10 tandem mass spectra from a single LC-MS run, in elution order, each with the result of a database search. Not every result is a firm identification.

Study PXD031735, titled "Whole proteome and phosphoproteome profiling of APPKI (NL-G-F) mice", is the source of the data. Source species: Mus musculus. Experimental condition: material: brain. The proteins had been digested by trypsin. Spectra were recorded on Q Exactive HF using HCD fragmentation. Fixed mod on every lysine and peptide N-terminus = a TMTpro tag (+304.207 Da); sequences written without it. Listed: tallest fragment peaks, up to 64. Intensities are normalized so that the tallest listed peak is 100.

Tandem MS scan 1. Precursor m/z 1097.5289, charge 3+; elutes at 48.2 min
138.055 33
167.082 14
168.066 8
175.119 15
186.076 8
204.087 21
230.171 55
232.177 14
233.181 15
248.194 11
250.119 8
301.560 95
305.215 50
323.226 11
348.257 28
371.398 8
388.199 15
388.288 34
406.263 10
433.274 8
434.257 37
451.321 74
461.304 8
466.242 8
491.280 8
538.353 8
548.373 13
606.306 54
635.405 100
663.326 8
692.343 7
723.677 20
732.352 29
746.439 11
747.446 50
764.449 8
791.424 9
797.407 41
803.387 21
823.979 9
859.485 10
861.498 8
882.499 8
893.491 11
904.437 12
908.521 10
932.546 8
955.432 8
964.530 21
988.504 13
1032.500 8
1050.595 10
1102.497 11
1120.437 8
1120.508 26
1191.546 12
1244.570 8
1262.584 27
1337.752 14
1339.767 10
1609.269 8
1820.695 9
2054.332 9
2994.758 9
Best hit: EGDGS[+79.9663]ATTDAAPATS[+79.9663]PKAEEPSK with an M+1 precursor
Est. probability: 60%
Not ruled out: EGDGS[+79.9663]ATTDAAPAT[+79.9663]SPKAEEPSK with an M+1 precursor, 15%; EGDGSAT[+79.9663]TDAAPATS[+79.9663]PKAEEPSK with an M+1 precursor, 10%; EGDGSATT[+79.9663]DAAPATS[+79.9663]PKAEEPSK with an M+1 precursor, 5%
These differ only in where the modification sits.
Observed mass: 3289.565 Da (M+1 peak)
Labelled peaks for the leading candidate: cleaved tag 305.215, a1 406.263, b1 434.257, y1 451.321, b2 491.280, y2 538.353, b3 606.306, y3 635.405, b4 663.326, b5-H3PO4 732.352, y4-H2O 746.439, y8++ 747.446, y4 764.449, b6-H3PO4 803.387, int PKAEE 859.485, y5 893.491, b7-H3PO4 904.437, y6 964.530, b9-H3PO4 1120.508, b10-H3PO4 1191.546, b11-H3PO4 1262.584

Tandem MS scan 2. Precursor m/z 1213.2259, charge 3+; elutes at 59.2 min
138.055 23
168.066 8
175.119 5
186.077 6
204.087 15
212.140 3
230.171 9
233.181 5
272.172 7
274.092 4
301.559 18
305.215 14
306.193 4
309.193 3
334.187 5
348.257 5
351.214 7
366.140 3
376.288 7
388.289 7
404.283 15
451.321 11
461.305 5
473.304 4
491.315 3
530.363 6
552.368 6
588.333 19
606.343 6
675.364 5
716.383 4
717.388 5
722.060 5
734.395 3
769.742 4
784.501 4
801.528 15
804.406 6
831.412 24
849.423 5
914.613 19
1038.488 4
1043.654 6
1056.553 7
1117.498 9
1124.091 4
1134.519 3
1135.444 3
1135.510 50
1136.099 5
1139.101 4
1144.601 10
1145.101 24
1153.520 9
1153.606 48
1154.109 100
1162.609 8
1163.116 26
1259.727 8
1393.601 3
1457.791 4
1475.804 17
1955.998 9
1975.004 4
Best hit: VSDS[+79.9663]ESEDPPRPQAS[+79.9663]DSESEELPKPR with an M+1 precursor
Est. probability: 80%
Not ruled out: VSDSES[+79.9663]EDPPRPQAS[+79.9663]DSESEELPKPR with an M+1 precursor, 10%
These differ only in where the modification sits.
Observed mass: 3636.656 Da (M+1 peak)
Labelled peaks for the leading candidate: y1 175.119, y2 272.172, cleaved tag 305.215, int PPR 351.214, a1 376.288, b1 404.283, b2-H2O 473.304, b2 491.315, b3-H2O 588.333, b3 606.343, b4-H3PO4 675.364, y4-NH3 784.501, y4 801.528, b5-H3PO4 804.406, y5 914.613, y6 1043.654, y16-H3PO4++ 1056.553, b8-H3PO4 1135.510, y18-H3PO4++ 1153.606, y18-H3PO4++ isotope 1154.109, y8 1259.727, y10-H2O 1457.791, y10 1475.804, y15-H3PO4 1955.998

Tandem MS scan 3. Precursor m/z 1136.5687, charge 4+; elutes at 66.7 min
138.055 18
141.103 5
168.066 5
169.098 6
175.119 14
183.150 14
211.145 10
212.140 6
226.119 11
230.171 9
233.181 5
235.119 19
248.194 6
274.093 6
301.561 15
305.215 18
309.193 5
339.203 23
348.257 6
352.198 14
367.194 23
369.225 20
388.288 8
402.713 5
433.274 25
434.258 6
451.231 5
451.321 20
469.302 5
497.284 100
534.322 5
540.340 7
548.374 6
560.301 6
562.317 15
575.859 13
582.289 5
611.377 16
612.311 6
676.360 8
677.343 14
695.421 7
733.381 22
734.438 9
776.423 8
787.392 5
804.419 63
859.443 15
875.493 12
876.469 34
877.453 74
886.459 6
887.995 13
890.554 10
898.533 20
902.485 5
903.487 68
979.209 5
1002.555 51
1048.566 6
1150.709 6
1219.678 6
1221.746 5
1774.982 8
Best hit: QENGAVVPLQAGDGEEGPAPQPHSPPSTKT[+79.9663]PPAN[+0.9840]GAPPR with an M+1 precursor
Est. probability: 90%
Modifications: phosphorylation on T30 and deamidation on N34
Explained intensity: 66%
Observed mass: 4542.246 Da (M+1 peak)
Labelled peaks: int PA-CO 141.103, int PA 169.098, y1 175.119, int PL-CO 183.150, int PL 211.145, int PQ 226.119, int PH 235.119, cleaved tag 305.215, int PLQ 339.203, y3-NH3 352.198, y3 369.225, b1 433.274, y5 497.284, a2 534.322, b2 562.317, int PLQAGD 582.289, y6 612.311, b3 676.360, b4 733.381, a5 776.423, b5-NH3 787.392, b5 804.419, a6 875.493, y9 877.453, b6-NH3 886.459, y15-H3PO4++ 887.995, b6 903.487, b7 1002.555, y18-H3PO4++ 1048.566, y15-H3PO4 1774.982

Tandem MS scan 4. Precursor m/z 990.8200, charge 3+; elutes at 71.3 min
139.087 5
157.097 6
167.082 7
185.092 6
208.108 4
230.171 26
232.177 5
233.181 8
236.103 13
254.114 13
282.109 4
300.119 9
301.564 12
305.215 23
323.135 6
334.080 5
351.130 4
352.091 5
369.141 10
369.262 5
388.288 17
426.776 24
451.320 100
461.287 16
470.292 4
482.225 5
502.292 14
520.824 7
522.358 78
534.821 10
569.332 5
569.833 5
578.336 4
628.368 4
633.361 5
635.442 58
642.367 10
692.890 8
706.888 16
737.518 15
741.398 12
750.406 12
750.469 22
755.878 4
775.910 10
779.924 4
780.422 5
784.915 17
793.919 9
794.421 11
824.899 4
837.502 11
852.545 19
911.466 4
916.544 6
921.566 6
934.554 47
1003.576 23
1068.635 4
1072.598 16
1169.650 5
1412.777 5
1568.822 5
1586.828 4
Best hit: KDS[+79.9663]FSQESSPSS[+79.9663]PSDLAK with an M+1 precursor
Est. probability: 95%
Modifications: phosphorylation on S3 and phosphorylation on S12
Explained intensity: 70%
Observed mass: 2969.438 Da (M+1 peak)
Labelled peaks: int SP-CO 157.097, int SP-H2O 167.082, int SP 185.092, int PSD-H2O 282.109, int PSD 300.119, cleaved tag 305.215, int PSS[+79.9663]-H2O 334.080, int PSS[+79.9663] 352.091, b1++ 369.262, b2++ 426.776, y1 451.320, b3-H3PO4++ 461.287, y7-H3PO4++ 502.292, y2 522.358, b4-H3PO4++ 534.821, b5-H3PO4++ 578.336, y3 635.442, b6-H3PO4++ 642.367, b7-H3PO4++ 706.888, b1 737.518, b8-H3PO4++ 750.406, y4 750.469, b7++ 755.878, b9-H3PO4++ 793.919, b9-H3PO4++ isotope 794.421, y5 837.502, b2 852.545, y6-H2O 916.544, b3-H3PO4 921.566, y6 934.554, y7-H3PO4 1003.576, b4-H3PO4 1068.635, b7-H3PO4 1412.777, b9-H3PO4 1586.828

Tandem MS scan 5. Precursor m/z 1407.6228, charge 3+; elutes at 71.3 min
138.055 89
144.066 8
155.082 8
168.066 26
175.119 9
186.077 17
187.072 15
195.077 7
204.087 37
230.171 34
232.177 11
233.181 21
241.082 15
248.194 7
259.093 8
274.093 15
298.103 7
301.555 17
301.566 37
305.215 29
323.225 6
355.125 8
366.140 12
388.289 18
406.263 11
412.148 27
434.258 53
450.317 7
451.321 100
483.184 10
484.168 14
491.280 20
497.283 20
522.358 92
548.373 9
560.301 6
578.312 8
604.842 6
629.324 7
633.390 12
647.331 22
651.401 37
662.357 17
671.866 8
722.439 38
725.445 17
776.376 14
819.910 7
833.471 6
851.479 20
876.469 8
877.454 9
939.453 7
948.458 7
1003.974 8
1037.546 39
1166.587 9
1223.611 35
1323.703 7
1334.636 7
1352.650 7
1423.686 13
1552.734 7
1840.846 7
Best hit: EGSS[+79.9663]EKDEGEQEEEEGETEAEGEGEEAEAK with an M+1 precursor
Est. probability: 95%
Modifications: phosphorylation on S4
Explained intensity: 55%
Observed mass: 4219.847 Da (M+1 peak)
Labelled peaks: int EG 187.072, int EE-H2O 241.082, int EE 259.093, cleaved tag 305.215, a1 406.263, b1 434.258, y1 451.321, b2 491.280, y2 522.358, b3-H2O 560.301, b3 578.312, b6-H3PO4++ 604.842, y3-H2O 633.390, b4-H3PO4 647.331, y3 651.401, b7-H3PO4++ 662.357, y4 722.439, b5-H3PO4 776.376, b10-H3PO4++ 819.910, y5-H2O 833.471, y5 851.479, b12-H3PO4++ 948.458, y7 1037.546, y8 1166.587, y9 1223.611, b7-H3PO4 1323.703, y10-H2O 1334.636, y10 1352.650, y11 1423.686, y12 1552.734

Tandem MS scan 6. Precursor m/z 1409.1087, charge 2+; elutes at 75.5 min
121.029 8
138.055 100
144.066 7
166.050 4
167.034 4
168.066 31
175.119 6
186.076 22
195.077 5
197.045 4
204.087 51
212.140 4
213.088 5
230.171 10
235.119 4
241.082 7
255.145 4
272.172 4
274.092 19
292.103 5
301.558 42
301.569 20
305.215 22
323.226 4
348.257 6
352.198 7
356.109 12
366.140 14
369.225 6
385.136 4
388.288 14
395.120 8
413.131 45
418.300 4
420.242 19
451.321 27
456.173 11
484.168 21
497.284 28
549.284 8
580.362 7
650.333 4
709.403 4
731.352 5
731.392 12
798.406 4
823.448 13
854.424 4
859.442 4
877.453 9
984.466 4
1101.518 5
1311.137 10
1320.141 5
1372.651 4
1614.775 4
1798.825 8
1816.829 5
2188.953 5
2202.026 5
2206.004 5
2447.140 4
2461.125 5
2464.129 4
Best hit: DETFGEYRS[+79.9663]LES[+79.9663]DNEEK with an M+1 precursor
Est. probability: 45%
Not ruled out: DETFGEY[+79.9663]RSLES[+79.9663]DNEEK with an M+1 precursor, 25%; DETFGEY[+79.9663]RS[+79.9663]LESDNEEK with an M+1 precursor, 15%
These differ only in where the modification sits.
Observed mass: 2816.203 Da (M+1 peak)
Labelled peaks for the leading candidate: cleaved tag 305.215, b1 420.242, y1 451.321, b2 549.284, y2 580.362, b3 650.333, y3 709.403, y4 823.448, b5 854.424

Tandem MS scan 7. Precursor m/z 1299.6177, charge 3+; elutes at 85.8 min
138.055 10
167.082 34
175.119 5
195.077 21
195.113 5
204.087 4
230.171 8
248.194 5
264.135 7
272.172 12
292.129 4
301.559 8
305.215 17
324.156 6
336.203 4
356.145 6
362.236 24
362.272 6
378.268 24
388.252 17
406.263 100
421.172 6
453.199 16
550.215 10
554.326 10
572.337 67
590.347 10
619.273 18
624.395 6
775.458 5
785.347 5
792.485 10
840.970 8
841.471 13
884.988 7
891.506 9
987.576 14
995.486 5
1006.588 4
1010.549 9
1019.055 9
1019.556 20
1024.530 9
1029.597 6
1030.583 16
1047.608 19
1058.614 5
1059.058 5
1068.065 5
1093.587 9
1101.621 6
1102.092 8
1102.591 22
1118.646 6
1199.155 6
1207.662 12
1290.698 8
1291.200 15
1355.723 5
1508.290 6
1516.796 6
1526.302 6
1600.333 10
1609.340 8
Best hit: TPS[+79.9663]PPEEPS[+79.9663]PLPS[+79.9663]PTASPNHTLAPASPAPVRPR
Est. probability: 60%
Observed mass: 3895.831 Da
Labelled peaks: y1 175.119, int PP 195.113, y2 272.172, cleaved tag 305.215, int PPE 324.156, int PEE 356.145, a1 378.268, b1 406.263, int PPEE 453.199, b3-H3PO4 572.337, y5 624.395, y7-NH3 775.458, y7 792.485, y16++ 840.970, y16++ isotope 841.471, y20-NH3++ 1010.549, y20++ 1019.055, y20++ isotope 1019.556, b7-H3PO4 1024.530, y10-H2O 1029.597, y10-NH3 1030.583, y10 1047.608, y11-NH3 1101.621, y22-H3PO4++ 1102.092, y11 1118.646

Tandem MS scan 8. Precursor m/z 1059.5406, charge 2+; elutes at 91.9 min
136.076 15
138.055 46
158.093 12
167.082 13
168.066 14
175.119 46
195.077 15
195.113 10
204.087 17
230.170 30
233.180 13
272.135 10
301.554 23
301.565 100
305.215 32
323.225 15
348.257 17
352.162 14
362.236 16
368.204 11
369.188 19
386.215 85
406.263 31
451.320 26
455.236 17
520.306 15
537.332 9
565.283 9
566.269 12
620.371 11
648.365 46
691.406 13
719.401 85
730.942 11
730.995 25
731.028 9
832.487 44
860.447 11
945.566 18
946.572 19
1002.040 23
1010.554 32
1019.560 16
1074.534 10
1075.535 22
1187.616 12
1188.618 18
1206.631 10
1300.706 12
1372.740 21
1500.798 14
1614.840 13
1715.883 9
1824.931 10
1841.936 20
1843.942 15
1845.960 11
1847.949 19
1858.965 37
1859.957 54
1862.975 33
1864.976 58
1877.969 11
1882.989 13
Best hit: TNQAILSQLYQS[+79.9663]PNR with an M+1 precursor
Est. probability: 95%
Modifications: phosphorylation on S12
Explained intensity: 41%
Observed mass: 2117.067 Da (M+1 peak)
Labelled peaks: imm. Y 136.076, y1-NH3 158.093, y1 175.119, y2-NH3 272.135, cleaved tag 305.215, y3-H2O 368.204, y3-NH3 369.188, y3 386.215, b1 406.263, y4-H3PO4 455.236, b2 520.306, a3 620.371, b3 648.365, a4 691.406, b4 719.401, b5 832.487, b6 945.566, b6 isotope 946.572, y9-H3PO4 1074.534, y9-H3PO4 isotope 1075.535, y10-H3PO4 1187.616, y10-H3PO4 isotope 1188.618, y11-H3PO4 1300.706

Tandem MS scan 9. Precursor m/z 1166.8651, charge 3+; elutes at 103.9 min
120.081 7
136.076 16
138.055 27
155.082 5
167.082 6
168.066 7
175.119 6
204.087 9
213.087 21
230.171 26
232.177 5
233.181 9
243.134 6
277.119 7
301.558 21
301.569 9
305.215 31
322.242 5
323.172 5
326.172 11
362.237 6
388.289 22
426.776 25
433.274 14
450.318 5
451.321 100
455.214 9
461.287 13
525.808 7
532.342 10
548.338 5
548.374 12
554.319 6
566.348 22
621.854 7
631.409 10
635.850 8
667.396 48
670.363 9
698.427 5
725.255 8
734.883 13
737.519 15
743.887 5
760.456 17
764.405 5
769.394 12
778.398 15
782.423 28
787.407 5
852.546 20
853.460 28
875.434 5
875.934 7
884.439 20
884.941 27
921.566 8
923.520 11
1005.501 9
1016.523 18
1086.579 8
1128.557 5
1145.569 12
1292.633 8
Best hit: KDS[+79.9663]EGYSES[+79.9663]PDLEFEYADTDK with an M+1 precursor
Est. probability: 95%
Modifications: phosphorylation on S3 and phosphorylation on S9
Explained intensity: 55%
Observed mass: 3497.573 Da (M+1 peak)
Labelled peaks: imm. F 120.081, imm. Y 136.076, int PD 213.087, int LE 243.134, int EF 277.119, cleaved tag 305.215, int PDL 326.172, b2++ 426.776, y1 451.321, int PDLE 455.214, b3-H3PO4++ 461.287, b4-H3PO4++ 525.808, y2-H2O 548.338, b5-H3PO4++ 554.319, y2 566.348, b6-H3PO4++ 635.850, y3 667.396, b1 737.519, b8-H3PO4++ 743.887, y4-H2O 764.405, y4 782.423, b2 852.546, y5 853.460, b3-H3PO4 921.566, y6 1016.523, y7 1145.569, y8 1292.633

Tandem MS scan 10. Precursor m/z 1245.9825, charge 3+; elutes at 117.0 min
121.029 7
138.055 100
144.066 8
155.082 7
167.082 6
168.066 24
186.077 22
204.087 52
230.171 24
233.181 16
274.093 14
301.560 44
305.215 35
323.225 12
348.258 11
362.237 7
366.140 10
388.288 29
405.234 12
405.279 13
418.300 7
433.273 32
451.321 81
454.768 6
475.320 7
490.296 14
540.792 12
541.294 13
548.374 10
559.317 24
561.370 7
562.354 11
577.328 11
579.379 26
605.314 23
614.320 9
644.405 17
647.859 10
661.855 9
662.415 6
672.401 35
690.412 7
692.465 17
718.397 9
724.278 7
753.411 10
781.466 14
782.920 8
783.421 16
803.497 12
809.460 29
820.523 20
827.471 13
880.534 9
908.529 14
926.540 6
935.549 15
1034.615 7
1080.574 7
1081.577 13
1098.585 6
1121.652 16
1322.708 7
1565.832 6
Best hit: QGS[+79.9663]LHVGDEILEINGTNVTNHSVDQLQK with an M+2 precursor
Est. probability: 98%
Modifications: phosphorylation on S3
Explained intensity: 50%
Observed mass: 3734.926 Da (M+2 peak)
Labelled peaks: cleaved tag 305.215, b5-H3PO4++ 405.234, a1 405.279, b1 433.273, y1 451.321, b6-H3PO4++ 454.768, b2 490.296, b8-H3PO4++ 540.792, b8-H3PO4++ isotope 541.294, b3-H3PO4 559.317, y2-H2O 561.370, y2-NH3 562.354, y2 579.379, b9-H3PO4++ 605.314, b10-H3PO4++ 661.855, b4-H3PO4 672.401, y3 692.465, b11-H3PO4++ 718.397, b12-H3PO4++ 782.920, b12-H3PO4++ isotope 783.421, y4-NH3 803.497, b5-H3PO4 809.460, y4 820.523, b6-H3PO4 908.529, y5 935.549, y6 1034.615, b8-H3PO4 1080.574, b8-H3PO4 isotope 1081.577, y7 1121.652, b10-H3PO4 1322.708